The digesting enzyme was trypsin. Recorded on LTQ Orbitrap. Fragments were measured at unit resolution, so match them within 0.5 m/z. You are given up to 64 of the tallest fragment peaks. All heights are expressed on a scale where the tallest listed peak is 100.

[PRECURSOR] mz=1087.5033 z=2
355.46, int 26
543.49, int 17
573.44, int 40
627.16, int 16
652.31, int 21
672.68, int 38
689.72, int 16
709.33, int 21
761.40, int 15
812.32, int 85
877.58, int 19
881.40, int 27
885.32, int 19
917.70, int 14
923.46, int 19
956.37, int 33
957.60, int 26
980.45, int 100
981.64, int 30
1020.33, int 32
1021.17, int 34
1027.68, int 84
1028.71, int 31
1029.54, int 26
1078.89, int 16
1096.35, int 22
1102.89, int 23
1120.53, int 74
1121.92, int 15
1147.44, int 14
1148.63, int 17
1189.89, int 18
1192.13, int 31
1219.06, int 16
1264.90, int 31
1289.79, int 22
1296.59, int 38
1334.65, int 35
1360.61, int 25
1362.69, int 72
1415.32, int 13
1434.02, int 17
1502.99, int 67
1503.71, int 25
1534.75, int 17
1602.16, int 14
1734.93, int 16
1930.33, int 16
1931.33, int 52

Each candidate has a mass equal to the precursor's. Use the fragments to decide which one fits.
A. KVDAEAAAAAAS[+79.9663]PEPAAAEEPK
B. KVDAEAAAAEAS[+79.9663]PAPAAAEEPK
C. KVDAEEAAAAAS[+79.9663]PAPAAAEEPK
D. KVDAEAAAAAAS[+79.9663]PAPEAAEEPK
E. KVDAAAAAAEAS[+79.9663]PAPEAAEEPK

Option: C; peptide: KVDAEEAAAAAS[+79.9663]PAPAAAEEPK. Matched b and y ion counts: 7 for A, 11 for B, 15 for C, 6 for D and 5 for E.

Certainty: 99%
Fragment ions: 573.44 is y5; 812.32 is y8; 980.45 is y10; 1147.44 is y11; 1289.79 is y13; 1360.61 is y14; 1502.99 is y16; 543.49 is b5; 672.68 is b6; 885.32 is b9; 956.37 is b10; 1027.68 is b11; 1362.69 is b14; 355.46 is y3-H2O; 1120.53 is y12-H3PO4; 1264.90 is b14-H3PO4; 1503.71 is b17-H3PO4; 1078.89 is precursor-H2O^2; 981.64 is y10 M+1; 1028.71 is b11 M+1